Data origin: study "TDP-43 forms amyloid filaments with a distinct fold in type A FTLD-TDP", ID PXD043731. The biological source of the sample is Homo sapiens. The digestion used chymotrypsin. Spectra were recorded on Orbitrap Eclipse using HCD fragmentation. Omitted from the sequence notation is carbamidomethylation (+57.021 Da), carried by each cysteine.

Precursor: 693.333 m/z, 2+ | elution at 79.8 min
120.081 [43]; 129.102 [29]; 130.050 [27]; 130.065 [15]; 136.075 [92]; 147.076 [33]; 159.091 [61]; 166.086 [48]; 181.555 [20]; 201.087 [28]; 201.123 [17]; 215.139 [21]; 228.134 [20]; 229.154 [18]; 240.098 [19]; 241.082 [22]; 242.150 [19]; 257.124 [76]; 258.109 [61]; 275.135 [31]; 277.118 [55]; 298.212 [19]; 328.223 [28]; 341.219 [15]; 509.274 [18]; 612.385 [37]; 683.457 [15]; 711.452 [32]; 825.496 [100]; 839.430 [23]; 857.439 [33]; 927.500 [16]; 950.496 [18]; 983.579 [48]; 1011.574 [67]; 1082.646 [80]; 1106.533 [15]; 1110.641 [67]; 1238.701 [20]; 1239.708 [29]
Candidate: QLVNATTEYAEF
Posterior probability: 90%
Modifications: none; Chemical formula: C62H92N14O22; Theoretical neutral mass: 1384.6511 Da; Bonds covered: 4 of 11; From protein: Dynamin-1 (DNM1, Q05193); Location: 72-83; Protein's organism: Homo sapiens; Precursor neutral mass: 1384.651 Da; Residues the ladder does not order: Q1-L2, N4-E8, Y9-E11
Peaks accounted for:
immonium F 120.08
immonium Y 136.08
y1+ 166.09
b2+ 242.15
y2-H2O+ 277.12
b3+ 341.22
b5-NH3+ 509.27
b8-H2O+ 839.43
b8+ 857.44